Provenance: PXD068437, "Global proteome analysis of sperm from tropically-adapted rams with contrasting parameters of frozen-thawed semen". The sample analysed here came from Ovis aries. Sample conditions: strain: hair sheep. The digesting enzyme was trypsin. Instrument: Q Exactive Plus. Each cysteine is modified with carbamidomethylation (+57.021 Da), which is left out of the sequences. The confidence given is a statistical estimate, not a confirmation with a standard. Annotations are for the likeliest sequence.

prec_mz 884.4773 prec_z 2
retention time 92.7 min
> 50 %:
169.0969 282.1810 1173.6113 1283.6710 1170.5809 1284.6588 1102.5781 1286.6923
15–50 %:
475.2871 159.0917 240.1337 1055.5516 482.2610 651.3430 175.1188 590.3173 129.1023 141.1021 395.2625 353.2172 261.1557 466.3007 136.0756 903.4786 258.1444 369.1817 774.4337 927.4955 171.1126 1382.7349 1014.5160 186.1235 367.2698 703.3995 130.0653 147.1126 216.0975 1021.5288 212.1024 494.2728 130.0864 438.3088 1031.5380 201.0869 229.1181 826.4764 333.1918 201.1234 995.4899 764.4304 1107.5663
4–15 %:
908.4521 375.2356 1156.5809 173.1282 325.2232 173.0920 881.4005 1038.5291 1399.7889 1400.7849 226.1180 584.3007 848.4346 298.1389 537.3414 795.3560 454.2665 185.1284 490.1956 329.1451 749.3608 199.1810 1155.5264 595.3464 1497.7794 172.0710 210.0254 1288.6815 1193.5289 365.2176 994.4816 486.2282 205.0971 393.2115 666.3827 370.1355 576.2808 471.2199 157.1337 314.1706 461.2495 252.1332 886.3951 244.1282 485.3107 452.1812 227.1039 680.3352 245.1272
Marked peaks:
147.11,y_1
261.16,y_2
475.29,y_4
590.32,y_5
703.40,y_6
774.43,y_7
903.48,y_8
1031.54,y_9
1102.58,y_10
1173.61,y_11
1286.69,y_12
1399.79,y_13
201.09,b_2
298.14,b_3
369.18,b_4
482.26,b_5
595.35,b_6
666.38,b_7
129.10,y_1-H2O
130.09,y_1-NH3
244.13,y_2-NH3
1014.52,y_9-NH3
1156.58,y_11-NH3
173.09,a_2
454.27,a_5
282.18,int(PAL)
314.17,int(EAL)
329.15,int(AQE)
395.26,int(PALL)
466.30,int(PALLA)
537.34,int(PALLAA)
1400.78,y_13 isotope
Ranked matches:
1. AEPALLAAQEALDTLNK (confident, 99%)
Modified residues: none
Elemental formula: C77H130N20O27
Precursor error: -0.8 ppm
Share of listed intensity explained: 39%
Order not fixed by the main ion series: A1-E2, T14-L15